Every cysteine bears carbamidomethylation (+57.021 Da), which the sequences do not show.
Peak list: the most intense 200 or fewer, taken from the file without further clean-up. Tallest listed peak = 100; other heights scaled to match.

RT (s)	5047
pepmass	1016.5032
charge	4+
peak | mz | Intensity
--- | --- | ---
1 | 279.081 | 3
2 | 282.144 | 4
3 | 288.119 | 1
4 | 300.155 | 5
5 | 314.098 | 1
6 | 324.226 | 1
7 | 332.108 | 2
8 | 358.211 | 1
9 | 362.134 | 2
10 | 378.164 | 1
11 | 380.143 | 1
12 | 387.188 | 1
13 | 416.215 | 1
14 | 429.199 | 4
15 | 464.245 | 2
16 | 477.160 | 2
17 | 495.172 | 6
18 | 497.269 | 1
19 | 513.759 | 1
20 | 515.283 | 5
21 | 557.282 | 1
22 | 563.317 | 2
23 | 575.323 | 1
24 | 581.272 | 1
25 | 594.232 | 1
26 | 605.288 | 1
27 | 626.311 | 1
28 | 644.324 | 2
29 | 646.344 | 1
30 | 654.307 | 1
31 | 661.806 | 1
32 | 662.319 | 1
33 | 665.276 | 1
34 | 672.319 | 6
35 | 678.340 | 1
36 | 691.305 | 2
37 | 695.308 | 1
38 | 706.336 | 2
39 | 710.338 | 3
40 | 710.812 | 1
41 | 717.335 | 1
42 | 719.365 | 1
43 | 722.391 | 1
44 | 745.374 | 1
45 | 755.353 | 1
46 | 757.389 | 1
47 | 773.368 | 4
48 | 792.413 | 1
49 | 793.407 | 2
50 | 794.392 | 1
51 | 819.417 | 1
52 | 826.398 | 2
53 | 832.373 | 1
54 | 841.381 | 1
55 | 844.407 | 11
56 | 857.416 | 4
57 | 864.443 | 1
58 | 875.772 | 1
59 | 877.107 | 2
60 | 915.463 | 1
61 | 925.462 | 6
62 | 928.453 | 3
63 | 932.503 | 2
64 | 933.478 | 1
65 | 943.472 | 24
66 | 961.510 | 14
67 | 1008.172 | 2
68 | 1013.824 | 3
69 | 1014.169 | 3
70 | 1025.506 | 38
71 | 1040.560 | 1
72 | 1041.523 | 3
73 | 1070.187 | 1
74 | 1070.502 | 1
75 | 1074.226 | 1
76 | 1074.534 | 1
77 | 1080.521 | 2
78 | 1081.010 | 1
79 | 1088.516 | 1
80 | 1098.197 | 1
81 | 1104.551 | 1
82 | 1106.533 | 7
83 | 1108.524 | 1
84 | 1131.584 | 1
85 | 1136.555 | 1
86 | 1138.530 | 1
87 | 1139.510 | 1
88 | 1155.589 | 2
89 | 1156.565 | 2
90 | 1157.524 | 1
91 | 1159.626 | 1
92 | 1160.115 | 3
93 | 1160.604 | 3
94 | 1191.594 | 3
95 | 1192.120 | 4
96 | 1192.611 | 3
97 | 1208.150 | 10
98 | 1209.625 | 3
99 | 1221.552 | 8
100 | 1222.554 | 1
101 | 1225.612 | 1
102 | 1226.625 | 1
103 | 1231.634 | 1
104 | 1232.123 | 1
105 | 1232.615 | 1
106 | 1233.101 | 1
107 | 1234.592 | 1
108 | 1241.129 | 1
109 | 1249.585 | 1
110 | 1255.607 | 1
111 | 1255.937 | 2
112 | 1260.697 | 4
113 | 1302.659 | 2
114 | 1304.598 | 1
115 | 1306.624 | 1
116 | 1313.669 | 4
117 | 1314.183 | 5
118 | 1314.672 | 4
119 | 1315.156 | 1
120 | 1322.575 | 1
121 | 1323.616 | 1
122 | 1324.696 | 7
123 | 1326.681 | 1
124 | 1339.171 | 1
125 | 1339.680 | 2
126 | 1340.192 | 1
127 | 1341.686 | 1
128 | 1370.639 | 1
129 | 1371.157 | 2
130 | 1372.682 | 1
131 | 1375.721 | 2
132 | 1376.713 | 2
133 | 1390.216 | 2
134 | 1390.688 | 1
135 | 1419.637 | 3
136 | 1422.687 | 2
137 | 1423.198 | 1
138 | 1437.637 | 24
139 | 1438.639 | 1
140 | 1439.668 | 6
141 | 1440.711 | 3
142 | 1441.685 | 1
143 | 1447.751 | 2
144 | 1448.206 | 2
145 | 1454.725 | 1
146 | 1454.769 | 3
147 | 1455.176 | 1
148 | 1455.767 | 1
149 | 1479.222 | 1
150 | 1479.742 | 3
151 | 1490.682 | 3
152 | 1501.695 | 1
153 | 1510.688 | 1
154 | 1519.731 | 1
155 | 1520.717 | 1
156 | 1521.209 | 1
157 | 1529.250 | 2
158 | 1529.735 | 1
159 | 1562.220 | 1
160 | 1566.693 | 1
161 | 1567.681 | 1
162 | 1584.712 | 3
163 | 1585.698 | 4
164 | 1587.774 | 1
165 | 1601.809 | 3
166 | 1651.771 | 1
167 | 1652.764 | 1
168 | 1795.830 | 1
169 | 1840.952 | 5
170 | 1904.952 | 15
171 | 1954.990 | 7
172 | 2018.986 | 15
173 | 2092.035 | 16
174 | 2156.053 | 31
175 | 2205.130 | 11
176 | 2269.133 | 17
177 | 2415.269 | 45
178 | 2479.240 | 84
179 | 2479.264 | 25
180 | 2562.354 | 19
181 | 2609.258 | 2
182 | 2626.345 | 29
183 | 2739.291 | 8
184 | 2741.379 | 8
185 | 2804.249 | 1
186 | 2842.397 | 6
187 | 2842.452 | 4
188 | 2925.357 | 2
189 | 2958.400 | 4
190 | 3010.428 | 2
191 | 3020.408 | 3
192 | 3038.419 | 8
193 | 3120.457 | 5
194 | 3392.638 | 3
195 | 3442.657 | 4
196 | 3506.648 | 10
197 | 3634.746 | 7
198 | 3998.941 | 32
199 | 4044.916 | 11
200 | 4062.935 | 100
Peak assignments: 464.245 = y4 | 563.317 = y5 +V | 710.338 = y6 +M[Oxidation] | 857.416 = y7 +F | 928.453 = y8 +A | 1025.506 = y9 +P | 1225.612 = y11 +SL | 1324.696 = y12 +V | 1651.771 = y15 +PDD | 826.398 = y15²⁺ | 1904.952 = y17 +PR | 2018.986 = y18 +N | 2156.053 = y19 +H | 719.365 = y19³⁺ | 2269.133 = y20 +L | 1191.594 = y21²⁺ +I | 2479.264 = y22 +P | 2626.345 = y23 +F | 1313.669 = y23²⁺ | 2741.379 = y24 +D | 2842.397 = y25 +T | 1479.222 = y26²⁺ +D | 3120.457 = y27 +Y | 3506.648 = y31 | 3634.746 = y32 +K | 300.155 = b3 +[Acetyl]-GSL | 429.199 = b4 +E | 557.282 = b5 +K | 672.319 = b6 +D | 773.368 = b7 +T | 387.188 = b7²⁺ | 844.407 = b8 +A | 943.472 = b9 +V | 1106.533 = b10 +Y | 1221.552 = b11 +D | 661.806 = b12²⁺ +T | 1437.637 = b13 +D | 1584.712 = b14 +F | 841.381 = b15²⁺ +P | 2739.291 = b24 | 2925.357 = b26 +VS | 3038.419 = b27 +L | 1519.731 = b27²⁺ | 961.510 = y9-CH4SO | 1260.697 = y12-CH4SO | 1375.721 = y13-CH4SO | 1422.687 = y13-NH3 | 1840.952 = y17-CH4SO | 1954.990 = y18-CH4SO | 2205.130 = y20-CH4SO | 2415.269 = y22-CH4SO | 1231.634 = y22-NH3²⁺ | 2562.354 = y23-CH4SO | 282.144 = b3-H2O | 654.307 = b6-H2O | 755.353 = b7-H2O | 925.462 = b9-H2O | 1088.516 = b10-H2O | 1304.598 = b12-H2O | 1419.637 = b13-H2O | 710.812 = b13-NH3²⁺ | 1566.693 = b14-H2O | 832.373 = b15-H2O²⁺ | 3020.408 = b27-H2O | 644.324 = a6 | 745.374 = a7 | 288.119 = int DTA | 314.098 = int DTD-H2O | 324.226 = int PIL | 332.108 = int DTD | 358.211 = int FPI | 362.134 = int YDT-H2O | 378.164 = int VYD | 380.143 = int YDT | 416.215 = int KDTA | 495.172 = int YDTD | 1222.554 = b11 isotope | 1226.625 = y11 isotope | 1376.713 = y13-CH4SO isotope | 1438.639 = b13 isotope
Ranked matches:
* [Acetyl]-GSLEKDTAVYDTDFPILHNPRPDDVSLPAFM[Oxidation]VSTTR (prob. 0.99)
Chemical formula: C179H276N46O60S
Calculated mass: 4061.9681 Da
Error: +3.8 ppm
Intensity explained: 54%
Bonds covered: 27 of 35
Protein: Indoleamine 2,3-dioxygenase (SMACR_08377, A0A8S8ZL20)
Measured neutral mass: 4061.984 Da

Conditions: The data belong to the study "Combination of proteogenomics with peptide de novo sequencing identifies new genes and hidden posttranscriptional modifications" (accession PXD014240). Sample from Sordaria macrospora. Experimental condition: strain: R19027 (wild type); genotype: wild type; genome: PRJNA391581; material: mycelium; time: 7 days; medium: BMM liquid medium; method: trypsin digestion, pH 8. Enzyme used for proteolysis: trypsin.